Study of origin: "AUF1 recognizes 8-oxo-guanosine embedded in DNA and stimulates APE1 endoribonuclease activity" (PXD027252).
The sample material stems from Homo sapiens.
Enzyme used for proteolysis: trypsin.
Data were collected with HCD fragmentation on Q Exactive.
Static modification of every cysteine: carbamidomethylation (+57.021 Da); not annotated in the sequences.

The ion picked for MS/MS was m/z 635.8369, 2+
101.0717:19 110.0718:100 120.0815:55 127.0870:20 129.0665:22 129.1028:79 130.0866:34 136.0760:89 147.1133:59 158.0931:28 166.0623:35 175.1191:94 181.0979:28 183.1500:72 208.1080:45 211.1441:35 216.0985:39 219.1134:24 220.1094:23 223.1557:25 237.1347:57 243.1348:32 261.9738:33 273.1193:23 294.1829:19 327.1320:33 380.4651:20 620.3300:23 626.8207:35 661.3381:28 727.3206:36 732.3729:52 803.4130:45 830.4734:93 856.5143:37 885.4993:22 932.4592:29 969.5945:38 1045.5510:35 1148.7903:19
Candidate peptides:
#1 QPLEAAAQTWR: 99%
PTMs: none | Theoretical neutral mass: 1269.6466 Da | Explained intensity: 25% | Backbone bonds with an ion: 6 of 10 | Taxon: Homo sapiens | Order not shown by the fragments: Q1-P2, A7-W10
Peak annotations:
101.0717 19 a1
110.0718 100 ?
120.0815 55 ?
127.0870 20 ?
129.0665 22 ?
129.1028 79 ?
130.0866 34 ?
136.0760 89 ?
147.1133 59 ?
158.0931 28 y1-NH3
166.0623 35 ?
175.1191 94 y1
181.0979 28 ?
183.1500 72 ?
208.1080 45 b2-H2O
211.1441 35 ?
216.0985 39 ?
219.1134 24 ?
220.1094 23 ?
223.1557 25 ?
237.1347 57 ?
243.1348 32 ?
261.9738 33 ?
273.1193 23 ?
294.1829 19 ?
327.1320 33 ?
380.4651 20 ?
620.3300 23 ?
626.8207 35 prec-H2O^2
661.3381 28 y5
727.3206 36 ?
732.3729 52 y6
803.4130 45 y7
830.4734 93 ?
856.5143 37 ?
885.4993 22 ?
932.4592 29 y8
969.5945 38 ?
1045.5510 35 y9
1148.7903 19 ?